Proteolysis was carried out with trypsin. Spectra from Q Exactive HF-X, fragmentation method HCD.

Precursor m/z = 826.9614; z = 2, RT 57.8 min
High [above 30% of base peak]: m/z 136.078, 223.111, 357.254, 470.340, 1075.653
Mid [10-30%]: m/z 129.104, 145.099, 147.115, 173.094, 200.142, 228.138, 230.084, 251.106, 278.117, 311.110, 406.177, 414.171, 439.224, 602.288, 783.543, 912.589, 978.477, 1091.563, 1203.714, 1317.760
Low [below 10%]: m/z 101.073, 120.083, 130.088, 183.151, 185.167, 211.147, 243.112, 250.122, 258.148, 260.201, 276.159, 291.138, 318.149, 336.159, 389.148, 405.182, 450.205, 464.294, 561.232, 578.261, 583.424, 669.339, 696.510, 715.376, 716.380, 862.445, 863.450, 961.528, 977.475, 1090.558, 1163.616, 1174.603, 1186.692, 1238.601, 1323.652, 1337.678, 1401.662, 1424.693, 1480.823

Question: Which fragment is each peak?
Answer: {"y1": 147.115, "y2": 260.201, "y3": 357.254, "y4": 470.340, "y5": 583.424, "y6": 696.510, "y7": 783.543, "y8": 912.589, "y9": 1075.653, "y10": 1203.714, "y11": 1317.760, "y12": 1480.823, "b2": 173.094, "b3": 336.159, "b4": 450.205, "b5": 578.261, "y1-H2O": 129.104, "y1-NH3": 130.088, "y10-NH3": 1186.692, "b3-H2O": 318.149, "b5-NH3": 561.232, "a2": 145.099, "int(LP-CO)": 183.151, "int(LP)": 211.147, "int(NQ)": 243.112, "int(YN-CO)": 250.122, "int(YN)": 278.117, "int(YNQ)": 406.177, "imm. Q": 101.073, "imm. Y": 136.078}

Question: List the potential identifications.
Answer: TAYNQYESLILPLK (0.99)
Likely also present: SYYM[+15.9949]LDFLYYEK [z=2] - b2 251.106, y2 276.159, b3 414.171, y3 439.224, y4 602.288, y5 715.376, y6 862.445, y7 977.475, y8 1090.558